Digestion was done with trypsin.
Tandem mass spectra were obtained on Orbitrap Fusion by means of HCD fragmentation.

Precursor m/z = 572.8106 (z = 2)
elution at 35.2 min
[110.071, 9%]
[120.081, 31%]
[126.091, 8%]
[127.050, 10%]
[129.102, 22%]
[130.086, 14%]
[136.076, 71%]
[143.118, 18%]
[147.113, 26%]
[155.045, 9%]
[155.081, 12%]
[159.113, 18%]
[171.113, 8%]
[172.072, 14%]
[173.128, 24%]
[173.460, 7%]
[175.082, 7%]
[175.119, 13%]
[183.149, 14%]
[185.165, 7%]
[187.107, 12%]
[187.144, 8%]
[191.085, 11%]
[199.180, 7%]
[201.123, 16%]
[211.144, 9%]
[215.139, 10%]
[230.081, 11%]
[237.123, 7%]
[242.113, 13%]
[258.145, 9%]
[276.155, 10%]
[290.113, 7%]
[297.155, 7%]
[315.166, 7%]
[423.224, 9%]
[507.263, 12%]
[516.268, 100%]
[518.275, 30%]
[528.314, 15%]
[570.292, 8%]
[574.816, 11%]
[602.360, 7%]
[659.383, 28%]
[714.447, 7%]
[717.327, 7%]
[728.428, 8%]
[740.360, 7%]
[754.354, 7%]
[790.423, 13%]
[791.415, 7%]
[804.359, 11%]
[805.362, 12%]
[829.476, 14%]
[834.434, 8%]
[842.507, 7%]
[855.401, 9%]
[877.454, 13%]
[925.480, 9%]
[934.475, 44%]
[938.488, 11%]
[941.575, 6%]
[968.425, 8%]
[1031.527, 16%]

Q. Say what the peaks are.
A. y1 175.12; a2 183.15; b2 211.14; internal-PGS 242.11; internal-GSI 258.15; y10-H2O++ 507.26; y10++ 516.27; y5 602.36; y6 659.38; y7 790.42; y8 877.45; y9 934.48; y10 1031.53

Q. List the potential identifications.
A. IPGSMGSIINR (99%)

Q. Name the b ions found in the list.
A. b2.

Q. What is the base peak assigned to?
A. You are looking at y10++ at m/z 516.268, which corresponds to the last 10 residues (PGSMGSIINR), charge 2+.